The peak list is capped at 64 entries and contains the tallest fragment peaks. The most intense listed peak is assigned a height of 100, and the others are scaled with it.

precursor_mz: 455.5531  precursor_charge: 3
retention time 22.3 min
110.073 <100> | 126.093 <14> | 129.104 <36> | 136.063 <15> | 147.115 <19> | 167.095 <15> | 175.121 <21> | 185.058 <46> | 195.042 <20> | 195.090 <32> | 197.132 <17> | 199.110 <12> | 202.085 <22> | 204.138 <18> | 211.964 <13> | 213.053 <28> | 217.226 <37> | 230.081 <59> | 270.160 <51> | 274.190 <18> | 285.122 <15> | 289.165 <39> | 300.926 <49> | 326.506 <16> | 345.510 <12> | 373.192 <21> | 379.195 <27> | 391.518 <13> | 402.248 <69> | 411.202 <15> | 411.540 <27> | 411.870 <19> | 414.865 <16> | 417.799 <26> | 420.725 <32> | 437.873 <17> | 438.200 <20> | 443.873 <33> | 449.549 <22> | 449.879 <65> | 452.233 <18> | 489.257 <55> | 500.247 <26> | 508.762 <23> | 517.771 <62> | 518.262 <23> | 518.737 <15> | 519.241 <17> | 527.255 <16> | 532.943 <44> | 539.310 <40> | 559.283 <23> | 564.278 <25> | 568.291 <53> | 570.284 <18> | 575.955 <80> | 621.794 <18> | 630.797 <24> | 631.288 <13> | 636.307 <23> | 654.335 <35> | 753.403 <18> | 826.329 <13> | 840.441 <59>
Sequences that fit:
  DNTGHSVDHINR - near certain, 99%
Elemental formula: C54H85N21O21; Theoretical neutral mass: 1363.6229 Da; Error: +10.7 ppm; Measured neutral mass: 1363.637 Da; Stretches of unproven order: D1-N2
Fragment annotation: 110.073 imm H, 167.095 int GH-28, 175.121 y1, 195.090 int GH, 202.085 a2, 213.053 b2-17, 230.081 b2, 270.160 y4^2, 289.165 y2, 345.510 y9^3, 379.195 y10^3, 402.248 y3, 420.725 y7^2, 449.549 parent-18^3, 449.879 parent-17^3, 489.257 y8^2, 508.762 y9-18^2, 517.771 y9^2, 539.310 y4, 559.283 y10-18^2, 568.291 y10^2, 654.335 y5, 753.403 y6, 826.329 b8, 840.441 y7

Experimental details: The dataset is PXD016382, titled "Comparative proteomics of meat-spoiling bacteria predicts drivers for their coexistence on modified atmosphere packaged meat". Conditions of this sample: material: bacterial cells; medium: meat simulation medium; time: exponential growth phase. The proteins were cleaved with trypsin. Run on Q Exactive HF-X, fragmented with HCD.